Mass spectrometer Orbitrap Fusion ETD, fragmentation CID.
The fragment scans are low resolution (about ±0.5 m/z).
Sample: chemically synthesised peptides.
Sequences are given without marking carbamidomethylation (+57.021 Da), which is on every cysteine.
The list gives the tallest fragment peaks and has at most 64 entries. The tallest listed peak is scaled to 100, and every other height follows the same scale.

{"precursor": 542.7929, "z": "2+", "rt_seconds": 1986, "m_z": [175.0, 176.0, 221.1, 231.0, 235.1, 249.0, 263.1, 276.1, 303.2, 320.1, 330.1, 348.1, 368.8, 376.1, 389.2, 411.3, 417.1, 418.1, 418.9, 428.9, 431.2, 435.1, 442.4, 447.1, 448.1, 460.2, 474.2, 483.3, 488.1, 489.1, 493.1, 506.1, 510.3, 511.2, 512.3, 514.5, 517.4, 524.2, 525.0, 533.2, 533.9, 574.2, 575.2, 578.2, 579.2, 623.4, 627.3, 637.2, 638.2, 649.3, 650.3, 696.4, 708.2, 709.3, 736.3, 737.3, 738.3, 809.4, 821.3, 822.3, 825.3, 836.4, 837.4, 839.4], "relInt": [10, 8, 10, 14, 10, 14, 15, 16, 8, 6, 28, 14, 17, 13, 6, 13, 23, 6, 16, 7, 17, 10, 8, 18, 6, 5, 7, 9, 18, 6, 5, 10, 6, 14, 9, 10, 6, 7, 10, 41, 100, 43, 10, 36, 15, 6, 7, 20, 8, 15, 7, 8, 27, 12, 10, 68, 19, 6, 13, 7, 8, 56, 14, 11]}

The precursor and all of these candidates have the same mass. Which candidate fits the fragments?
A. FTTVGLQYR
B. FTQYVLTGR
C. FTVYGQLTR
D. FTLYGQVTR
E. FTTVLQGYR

C

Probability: 99%
Labelled peaks: y1 (175.0), a2 (221.1), b2-18 (231.0), b2 (249.0), y2 (276.1), a3 (320.1), b3-18 (330.1), b3 (348.1), y3 (389.2), b4-18 (493.1), b4 (511.2), y4 (517.4), precursor-18(2+) (533.9), y5 (574.2), y5 iso1 (575.2), y6 (737.3), y6 iso1 (738.3), b7 (809.4), y7 (836.4), y7 iso1 (837.4)